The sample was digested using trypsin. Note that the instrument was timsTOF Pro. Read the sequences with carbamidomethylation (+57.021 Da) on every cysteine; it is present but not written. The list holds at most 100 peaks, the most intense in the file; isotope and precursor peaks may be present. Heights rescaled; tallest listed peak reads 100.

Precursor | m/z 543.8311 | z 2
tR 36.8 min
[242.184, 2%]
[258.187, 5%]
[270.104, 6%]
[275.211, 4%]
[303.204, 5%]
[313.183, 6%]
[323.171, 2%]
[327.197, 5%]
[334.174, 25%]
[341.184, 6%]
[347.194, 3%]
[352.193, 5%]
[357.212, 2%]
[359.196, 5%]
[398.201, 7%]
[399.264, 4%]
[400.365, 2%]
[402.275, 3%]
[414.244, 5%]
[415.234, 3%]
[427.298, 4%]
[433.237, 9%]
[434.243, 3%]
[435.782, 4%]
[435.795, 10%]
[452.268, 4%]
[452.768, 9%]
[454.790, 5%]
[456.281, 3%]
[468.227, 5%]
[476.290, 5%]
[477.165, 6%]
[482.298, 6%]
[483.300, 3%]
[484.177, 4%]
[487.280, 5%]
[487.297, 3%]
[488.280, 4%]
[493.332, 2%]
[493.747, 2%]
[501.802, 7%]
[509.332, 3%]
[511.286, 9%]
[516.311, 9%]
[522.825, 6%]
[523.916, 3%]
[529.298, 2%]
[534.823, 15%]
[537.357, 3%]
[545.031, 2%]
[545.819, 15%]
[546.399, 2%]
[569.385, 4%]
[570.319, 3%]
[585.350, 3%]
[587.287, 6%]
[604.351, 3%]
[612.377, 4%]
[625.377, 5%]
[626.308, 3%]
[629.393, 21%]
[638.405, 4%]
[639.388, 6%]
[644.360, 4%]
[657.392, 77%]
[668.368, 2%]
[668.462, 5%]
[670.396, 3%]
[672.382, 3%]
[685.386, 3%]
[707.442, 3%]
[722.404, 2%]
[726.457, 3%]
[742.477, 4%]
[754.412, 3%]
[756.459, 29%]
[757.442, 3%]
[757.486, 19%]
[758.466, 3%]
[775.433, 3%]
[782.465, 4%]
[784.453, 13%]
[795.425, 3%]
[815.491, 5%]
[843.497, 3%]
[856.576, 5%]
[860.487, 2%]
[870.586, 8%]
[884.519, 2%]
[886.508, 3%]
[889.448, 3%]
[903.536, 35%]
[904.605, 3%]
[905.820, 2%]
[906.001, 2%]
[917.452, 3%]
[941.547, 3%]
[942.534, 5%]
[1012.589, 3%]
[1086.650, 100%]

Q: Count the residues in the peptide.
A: It has 10 residues.

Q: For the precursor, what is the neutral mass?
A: The value is 1085.648 Da, the product of (m/z − 1.00728) and 2.

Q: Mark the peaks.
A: {"303.204": "y3 +VGK", "402.275": "y4 +V", "516.311": "y5 +N", "629.393": "y6 +L", "757.486": "y7 +K", "870.586": "y8 +L", "435.795": "y8^2", "685.386": "b6", "784.453": "b7 +V", "612.377": "y6-NH3", "668.368": "b6-NH3", "657.392": "a6", "756.459": "a7", "534.823": "parent-H2O^2", "1086.650": "parent"}

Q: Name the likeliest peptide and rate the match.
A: TDLKLNVVGK
Conf.: firm

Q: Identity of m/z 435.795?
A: Identity of m/z 435.795: y8^2 - the last 8 residues (LKLNVVGK), charge 2+.

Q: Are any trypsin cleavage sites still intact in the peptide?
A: Count: 1. Location: after K4.

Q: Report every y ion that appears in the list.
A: y3, y4, y5, y6, y7 and y8.

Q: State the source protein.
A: Glutamine synthetase type III (BKM63_12630, A0A1J7BRR6), residues 438 to 447 (shared; other genes: 1).